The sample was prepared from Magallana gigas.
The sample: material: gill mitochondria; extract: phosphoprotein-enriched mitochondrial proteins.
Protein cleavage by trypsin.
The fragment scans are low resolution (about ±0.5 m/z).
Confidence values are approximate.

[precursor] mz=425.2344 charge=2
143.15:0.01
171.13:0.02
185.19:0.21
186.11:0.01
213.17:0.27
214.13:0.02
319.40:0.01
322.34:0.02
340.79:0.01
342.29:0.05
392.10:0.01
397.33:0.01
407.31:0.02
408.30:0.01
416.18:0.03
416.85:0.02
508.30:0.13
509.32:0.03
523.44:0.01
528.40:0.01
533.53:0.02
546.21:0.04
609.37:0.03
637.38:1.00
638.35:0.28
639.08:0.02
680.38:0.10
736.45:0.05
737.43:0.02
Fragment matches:
mz,ion
637.38,y5
736.45,y6
213.17,b2
185.19,a2
416.18,prec-H2O²⁺
638.35,y5 13C
737.43,y6 13C
Call: LVNNSFR, probability 0.45; IVNNSFR, probability 0.45
The I/L forms fit the peaks equally well.